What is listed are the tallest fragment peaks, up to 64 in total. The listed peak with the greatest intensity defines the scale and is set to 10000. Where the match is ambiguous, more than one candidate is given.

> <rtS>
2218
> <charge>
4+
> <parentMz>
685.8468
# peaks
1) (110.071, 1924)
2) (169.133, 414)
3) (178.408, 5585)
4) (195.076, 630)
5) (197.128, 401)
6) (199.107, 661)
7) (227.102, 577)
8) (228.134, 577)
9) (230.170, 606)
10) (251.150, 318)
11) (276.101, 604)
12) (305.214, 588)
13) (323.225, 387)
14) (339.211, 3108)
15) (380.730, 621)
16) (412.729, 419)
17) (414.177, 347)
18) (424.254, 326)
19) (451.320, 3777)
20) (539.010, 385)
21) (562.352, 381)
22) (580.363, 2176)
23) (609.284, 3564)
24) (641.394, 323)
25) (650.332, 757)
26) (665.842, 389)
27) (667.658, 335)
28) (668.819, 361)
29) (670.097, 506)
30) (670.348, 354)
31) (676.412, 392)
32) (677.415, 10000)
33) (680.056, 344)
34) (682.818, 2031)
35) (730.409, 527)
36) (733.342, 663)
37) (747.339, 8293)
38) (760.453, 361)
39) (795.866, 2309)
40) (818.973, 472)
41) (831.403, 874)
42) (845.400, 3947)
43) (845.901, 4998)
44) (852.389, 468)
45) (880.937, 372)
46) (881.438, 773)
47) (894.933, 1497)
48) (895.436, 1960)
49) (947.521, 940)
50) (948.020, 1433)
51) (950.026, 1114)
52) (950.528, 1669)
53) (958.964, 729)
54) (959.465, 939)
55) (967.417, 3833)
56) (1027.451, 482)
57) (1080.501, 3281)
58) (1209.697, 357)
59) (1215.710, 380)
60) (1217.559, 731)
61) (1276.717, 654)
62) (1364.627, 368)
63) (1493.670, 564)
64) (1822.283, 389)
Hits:
1) (+304.21)-TEDSDDIHFEPVVQM(+15.99)PEK(+304.21): near certain
Precursor error: +0.8 ppm; Matched intensity: 76%; Backbone bonds with an ion: 14 of 17
Annotation:
| m/z | ion |
|---|---|
| 451.320 | y1 |
| 580.363 | y2 |
| 677.415 | y3 |
| 339.211 | y3++ |
| 412.729 | y4++ |
| 650.332 | b3 |
| 852.389 | b5 |
| 967.417 | b6 |
| 1080.501 | b7 |
| 1217.559 | b8 |
| 609.284 | b8++ |
| 1364.627 | b9 |
| 682.818 | b9++ |
| 1493.670 | b10 |
| 747.339 | b10++ |
| 795.866 | b11++ |
| 845.400 | b12++ |
| 894.933 | b13++ |
| 958.964 | b14++ |
| 562.352 | y2-H2O |
| 760.453 | y4-CH4SO |
| 380.730 | y4-CH4SO++ |
| 169.133 | internal PV-CO |
| 197.128 | internal PV |
| 199.107 | internal EP-CO |
| 227.102 | internal EP |
| 228.134 | internal VQ |
| 251.150 | internal IH |
| 276.101 | internal QM(+15.99) |
| 414.177 | internal HFE |
| 424.254 | internal PVVQ |
| 110.071 | imm(H) |
| 305.214 | tag ion |
| 845.901 | b12++ iso1 |
| 895.436 | b13++ iso1 |
| 959.465 | b14++ iso1 |

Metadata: The sample derives from Homo sapiens. Sample conditions: strain: HCT116; material: cell lysate; extract: soluble fraction after 48-58 °C heat gradient; multiplexed treatments: water control, O-acetyl-ADP-ribose, ADP-ribose, nicotinamide, NAD, AMP (1 mM each). Enzyme used for proteolysis: trypsin. Acquired on Orbitrap Fusion Lumos with HCD.